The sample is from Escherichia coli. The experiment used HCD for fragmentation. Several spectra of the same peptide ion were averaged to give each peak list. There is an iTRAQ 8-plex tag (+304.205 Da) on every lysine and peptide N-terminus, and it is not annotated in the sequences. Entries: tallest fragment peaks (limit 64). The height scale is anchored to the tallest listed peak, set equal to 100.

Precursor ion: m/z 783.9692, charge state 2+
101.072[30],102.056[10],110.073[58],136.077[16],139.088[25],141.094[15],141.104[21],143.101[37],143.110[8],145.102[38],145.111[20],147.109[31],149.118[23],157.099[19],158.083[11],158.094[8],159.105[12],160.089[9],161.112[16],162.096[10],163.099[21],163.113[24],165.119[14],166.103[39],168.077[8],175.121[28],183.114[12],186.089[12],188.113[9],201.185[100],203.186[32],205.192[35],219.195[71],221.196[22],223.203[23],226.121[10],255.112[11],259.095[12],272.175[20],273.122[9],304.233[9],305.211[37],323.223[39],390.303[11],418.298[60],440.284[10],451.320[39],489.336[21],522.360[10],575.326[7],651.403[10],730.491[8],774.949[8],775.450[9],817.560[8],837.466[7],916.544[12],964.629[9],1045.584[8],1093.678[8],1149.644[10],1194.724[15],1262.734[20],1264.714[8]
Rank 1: LAQLADEAK
Certainty: 99%
Formula: C55[13C]14H119N17[15N]2O21
Backbone bonds with an ion: 6 of 8
Order taken from the database: Q3-L4, A5-D6
Assignments: {"b1+": 418.298, "y1+": 451.320, "whole tag": 305.211, "imm. Q": 101.072, "b2+": 489.336, "b6+": 916.544, "a1+": 390.303, "imm. E": 102.056, "y2+": 522.360, "y8+": 1149.644, "y3+": 651.403, "b7+": 1045.584, "y5+": 837.466, "y8++": 575.326}